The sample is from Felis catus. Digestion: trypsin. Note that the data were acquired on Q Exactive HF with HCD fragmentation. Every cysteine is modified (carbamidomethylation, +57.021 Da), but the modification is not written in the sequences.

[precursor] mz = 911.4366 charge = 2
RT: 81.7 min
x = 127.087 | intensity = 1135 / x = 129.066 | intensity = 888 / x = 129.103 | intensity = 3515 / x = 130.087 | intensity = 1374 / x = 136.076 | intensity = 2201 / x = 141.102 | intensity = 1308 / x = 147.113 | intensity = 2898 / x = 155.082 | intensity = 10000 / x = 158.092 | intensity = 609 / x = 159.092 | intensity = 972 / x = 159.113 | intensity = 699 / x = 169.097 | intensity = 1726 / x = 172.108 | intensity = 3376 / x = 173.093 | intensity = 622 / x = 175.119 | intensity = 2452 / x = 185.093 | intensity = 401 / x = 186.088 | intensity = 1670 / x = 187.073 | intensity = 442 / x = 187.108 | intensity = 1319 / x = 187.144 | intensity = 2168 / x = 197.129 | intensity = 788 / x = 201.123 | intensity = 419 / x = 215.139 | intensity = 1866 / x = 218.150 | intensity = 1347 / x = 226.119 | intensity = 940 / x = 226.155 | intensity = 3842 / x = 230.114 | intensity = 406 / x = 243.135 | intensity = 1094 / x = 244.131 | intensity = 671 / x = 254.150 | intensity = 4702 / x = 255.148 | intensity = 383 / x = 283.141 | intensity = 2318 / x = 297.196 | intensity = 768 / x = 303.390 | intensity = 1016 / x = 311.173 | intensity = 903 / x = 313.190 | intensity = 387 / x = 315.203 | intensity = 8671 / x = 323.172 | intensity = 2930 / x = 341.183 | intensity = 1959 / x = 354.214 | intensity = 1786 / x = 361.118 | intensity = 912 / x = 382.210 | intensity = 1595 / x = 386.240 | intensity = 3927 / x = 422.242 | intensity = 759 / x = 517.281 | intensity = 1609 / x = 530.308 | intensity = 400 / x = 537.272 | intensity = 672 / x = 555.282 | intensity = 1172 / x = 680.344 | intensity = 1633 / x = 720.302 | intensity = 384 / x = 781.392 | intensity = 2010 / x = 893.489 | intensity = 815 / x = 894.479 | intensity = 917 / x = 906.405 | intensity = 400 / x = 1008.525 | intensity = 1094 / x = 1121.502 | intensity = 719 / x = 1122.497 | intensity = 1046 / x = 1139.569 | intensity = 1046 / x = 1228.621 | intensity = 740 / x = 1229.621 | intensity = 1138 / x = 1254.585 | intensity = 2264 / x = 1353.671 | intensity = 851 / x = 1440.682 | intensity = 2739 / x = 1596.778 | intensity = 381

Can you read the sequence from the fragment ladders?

The precursor has m/z 911.4366 and charge 2+, which gives a neutral mass of 1820.859 Da.

The y ions, taken from the C-terminus, build up from water plus a proton (19.018):
y1 147.113: +128.095 = K
y2 218.150: +71.037 = A
y3 315.203: +97.053 = P
y4 386.240: +71.037 = A
y5 517.281: +131.041 = M
y6 680.344: +163.063 = Y
y7 781.392: +101.048 = T
y8 894.479: +113.087 = L/I
y9 1008.525: +114.046 = N
y10 1139.569: +131.044 = M
y11 1254.585: +115.016 = D
y? 1440.682: +186.097 = possibly W, or S + V
y? 1596.778: +156.096 = possibly R, or G + V
From the end of the y ladder to the whole peptide (MH+): 225.09 = a stretch that the mass alone does not identify

b ladder, starting at 1.007 for a proton, read from the N-terminus:
b? 129.066: +128.059 = possibly Q, or A + G
b? 226.119: +97.053 = P
b? 283.141: +57.022 = G
b? 382.210: +99.069 = V

These singly charged ions give only part of the sequence: <gap 128.059>PGV<gap 186.097>DMNLTYMAPAK. Any L could be I.

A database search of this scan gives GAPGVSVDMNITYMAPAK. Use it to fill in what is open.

- GA: calculated 128.059, observed 128.059
- SV: calculated 186.100, observed 186.097
Whole peptide: calculated 1820.880 Da, measured 1820.859.

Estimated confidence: 0.99
Peak labels:
y3: 315.203
PGV internal: 254.150
y4: 386.240
y1-H2O: 129.103
y1: 147.113
y13: 1440.682
b4: 283.141
y11: 1254.585
Y immonium: 136.076
y7: 781.392
PGVS internal: 341.183
a5: 354.214
y6: 680.344
y5: 517.281
b5: 382.210
y1-NH3: 130.087
y2: 218.150
PGVSVD internal: 555.282
y9: 1008.525
y10: 1139.569
b3: 226.119
y8: 894.479
DMN internal: 361.118
b2: 129.066
GVS internal: 244.131
y2-NH3: 201.123
y15: 1596.778